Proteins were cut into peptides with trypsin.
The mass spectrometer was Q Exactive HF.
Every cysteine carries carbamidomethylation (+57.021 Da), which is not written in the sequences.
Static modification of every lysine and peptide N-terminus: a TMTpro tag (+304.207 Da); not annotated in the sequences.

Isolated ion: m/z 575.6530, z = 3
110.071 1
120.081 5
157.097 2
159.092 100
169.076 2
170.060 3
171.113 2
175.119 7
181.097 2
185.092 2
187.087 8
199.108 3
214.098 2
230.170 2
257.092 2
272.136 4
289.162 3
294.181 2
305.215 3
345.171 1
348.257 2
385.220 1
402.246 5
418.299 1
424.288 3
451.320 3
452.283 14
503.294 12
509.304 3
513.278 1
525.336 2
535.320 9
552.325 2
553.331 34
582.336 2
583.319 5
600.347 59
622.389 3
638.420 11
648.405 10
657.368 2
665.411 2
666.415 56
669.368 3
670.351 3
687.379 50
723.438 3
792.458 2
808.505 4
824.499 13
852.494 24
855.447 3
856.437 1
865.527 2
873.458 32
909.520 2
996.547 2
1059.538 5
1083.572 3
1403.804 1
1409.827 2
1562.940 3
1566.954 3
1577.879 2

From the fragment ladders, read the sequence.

The neutral mass of the precursor (m/z 575.6530, 3+) is 1723.937 Da.

y-ion series, C-terminus onward, starting at 19.018 (water plus a proton):
y1 175.119: +156.101 = R
y2 289.162: +114.043 = N
y3 402.246: +113.084 = L/I
y4 503.294: +101.048 = T
y5 600.347: +97.053 = P
y6 687.379: +87.032 = S
y7 873.458: +186.079 = W
y8 1059.538: +186.080 = W
Going from the last y ion to the whole peptide (MH+): 665.41 = an open gap

The b-ion series, read from the N-terminus, with a start of 1.007 (one proton):
b1 452.283: +451.276 = F with the terminal +304.21
b2 553.331: +101.048 = T
b3 666.415: +113.084 = L/I
b4 852.494: +186.079 = W

The sequence assigned to this spectrum is FTLWWSPTINR, and its computed mass is 1723.937 Da. The ladders do not distinguish L from I.

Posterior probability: 0.99
Fragment matches:
175.12 y1
289.16 y2
402.25 y3
503.29 y4
600.35 y5
687.38 y6
873.46 y7
1059.54 y8
452.28 b1
553.33 b2
666.42 b3
852.49 b4
272.14 y2-NH3
385.22 y3-NH3
582.34 y5-H2O
583.32 y5-NH3
669.37 y6-H2O
670.35 y6-NH3
855.45 y7-H2O
856.44 y7-NH3
535.32 b2-H2O
648.41 b3-H2O
424.29 a1
525.34 a2
638.42 a3
824.50 a4
157.10 internal SP-CO
171.11 internal PT-CO
181.10 internal PT-H2O
185.09 internal SP
199.11 internal PT
120.08 immonium F
159.09 immonium W
305.22 tag ion